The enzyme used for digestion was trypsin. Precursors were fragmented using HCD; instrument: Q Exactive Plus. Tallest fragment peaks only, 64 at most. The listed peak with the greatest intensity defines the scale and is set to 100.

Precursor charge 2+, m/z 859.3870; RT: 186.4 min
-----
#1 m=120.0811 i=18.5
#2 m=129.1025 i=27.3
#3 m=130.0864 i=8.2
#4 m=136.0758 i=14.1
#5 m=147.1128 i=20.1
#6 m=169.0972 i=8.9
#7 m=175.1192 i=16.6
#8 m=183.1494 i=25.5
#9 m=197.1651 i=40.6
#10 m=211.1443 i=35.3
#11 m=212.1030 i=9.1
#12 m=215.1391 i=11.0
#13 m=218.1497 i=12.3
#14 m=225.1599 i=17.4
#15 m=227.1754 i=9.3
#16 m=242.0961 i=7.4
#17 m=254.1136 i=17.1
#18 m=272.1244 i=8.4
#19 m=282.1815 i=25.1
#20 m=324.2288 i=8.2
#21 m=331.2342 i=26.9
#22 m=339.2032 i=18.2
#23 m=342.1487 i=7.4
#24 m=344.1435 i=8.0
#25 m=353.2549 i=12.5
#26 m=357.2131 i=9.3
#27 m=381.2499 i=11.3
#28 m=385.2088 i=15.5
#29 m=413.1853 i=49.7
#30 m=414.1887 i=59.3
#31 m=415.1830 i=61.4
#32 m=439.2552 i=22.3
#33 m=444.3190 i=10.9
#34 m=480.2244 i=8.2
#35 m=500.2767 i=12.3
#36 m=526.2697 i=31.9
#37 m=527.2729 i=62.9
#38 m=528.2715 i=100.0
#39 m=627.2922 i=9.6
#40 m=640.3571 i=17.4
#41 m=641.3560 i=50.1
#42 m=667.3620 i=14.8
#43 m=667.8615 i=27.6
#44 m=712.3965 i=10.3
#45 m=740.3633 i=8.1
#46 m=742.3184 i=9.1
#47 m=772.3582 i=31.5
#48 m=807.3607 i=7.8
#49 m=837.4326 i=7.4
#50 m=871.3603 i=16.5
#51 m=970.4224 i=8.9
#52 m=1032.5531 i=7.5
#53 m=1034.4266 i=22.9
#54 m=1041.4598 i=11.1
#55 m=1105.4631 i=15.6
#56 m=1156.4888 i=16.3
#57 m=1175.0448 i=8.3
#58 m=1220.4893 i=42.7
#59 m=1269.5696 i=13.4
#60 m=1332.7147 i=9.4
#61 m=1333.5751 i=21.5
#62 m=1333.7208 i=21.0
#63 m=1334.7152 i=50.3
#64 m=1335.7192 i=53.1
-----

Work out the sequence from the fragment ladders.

A neutral mass of 1716.759 Da follows from the precursor at m/z 859.3870 with charge 2+.

Start at 19.018 (water plus a proton) and follow the y series from the C-terminus:
y1 175.1192: +156.1014 = R
y 480.2244: +305.1052 = a gap of unknown composition
y 627.2922: +147.0678 = F
y 742.3184: +115.0262 = D
y 871.3603: +129.0419 = E
y 1034.4266: +163.0663 = Y
y 1105.4631: +71.0365 = A
y 1220.4893: +115.0262 = D
y 1333.5751: +113.0858 = L/I
Gap between the last y ion and the whole peptide (MH+): 384.19 = a gap of unknown composition

Reading from the N-terminal end, the b series starts at a proton (1.007):
b 272.1244: +271.1171 = tentatively D + R, order unknown
b 385.2088: +113.0844 = L/I

These steps get as far as [gap 271.1171]LLDAYEDF[gap 305.1052]R, leaving the gaps open. Read L as L or I.

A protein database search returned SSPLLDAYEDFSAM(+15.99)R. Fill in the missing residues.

Gap 271.1171 -> SSP (271.117)
Gap 305.1052 -> SAM(+15.99) (305.105)
Its calculated mass is 1716.767 Da, and the precursor gives 1716.759.

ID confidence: firm, 99%
Explained peaks:
  175.1192 y1
  480.2244 y4
  627.2922 y5
  742.3184 y6
  871.3603 y7
  1034.4266 y8
  1105.4631 y9
  1220.4893 y10
  1333.5751 y11
  772.3582 y13²⁺
  272.1244 b3
  385.2088 b4
  970.4224 y8-CH4SO
  1041.4598 y9-CH4SO
  1156.4888 y10-CH4SO
  1269.5696 y11-CH4SO
  740.3633 y13-CH4SO²⁺
  807.3607 y14-NH3²⁺
  254.1136 b3-H2O
  357.2131 a4
  120.0811 imm F
  136.0758 imm Y